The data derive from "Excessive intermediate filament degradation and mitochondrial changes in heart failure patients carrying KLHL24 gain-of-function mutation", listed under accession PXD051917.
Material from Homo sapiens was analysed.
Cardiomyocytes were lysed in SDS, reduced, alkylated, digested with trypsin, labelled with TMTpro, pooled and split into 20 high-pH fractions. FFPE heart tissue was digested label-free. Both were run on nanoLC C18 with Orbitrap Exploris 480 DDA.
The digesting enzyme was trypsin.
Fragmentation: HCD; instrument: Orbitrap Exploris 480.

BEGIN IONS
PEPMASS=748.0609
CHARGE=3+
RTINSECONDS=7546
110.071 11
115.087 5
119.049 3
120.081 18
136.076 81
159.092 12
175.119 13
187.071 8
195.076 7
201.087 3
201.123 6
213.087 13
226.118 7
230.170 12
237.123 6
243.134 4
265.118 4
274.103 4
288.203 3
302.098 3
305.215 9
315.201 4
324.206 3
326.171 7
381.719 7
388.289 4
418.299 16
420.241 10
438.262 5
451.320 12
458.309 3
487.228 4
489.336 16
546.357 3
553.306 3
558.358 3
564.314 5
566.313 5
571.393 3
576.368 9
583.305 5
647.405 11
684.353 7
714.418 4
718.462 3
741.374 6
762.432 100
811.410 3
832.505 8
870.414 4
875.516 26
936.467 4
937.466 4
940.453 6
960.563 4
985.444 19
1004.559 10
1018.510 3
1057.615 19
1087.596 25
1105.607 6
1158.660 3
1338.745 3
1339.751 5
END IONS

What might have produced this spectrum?
(tmtpro)-DYTGEDVTPQNFLAVLR - near certain, 99%

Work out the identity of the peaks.
175.119: y1
288.203: y2
458.309: y4
571.393: y5
718.462: y6
832.505: y7
960.563: y8
1057.615: y9
1158.660: y10
420.241: b1
583.305: b2
684.353: b3
741.374: b4
870.414: b5
985.444: b6
302.098: internal GED
487.228: internal PQNF
120.081: imm(F)
136.076: imm(Y)
305.215: cleaved tag

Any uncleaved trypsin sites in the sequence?
None present.

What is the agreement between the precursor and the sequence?
theoretical_mz=748.0607; error=+0.3 ppm.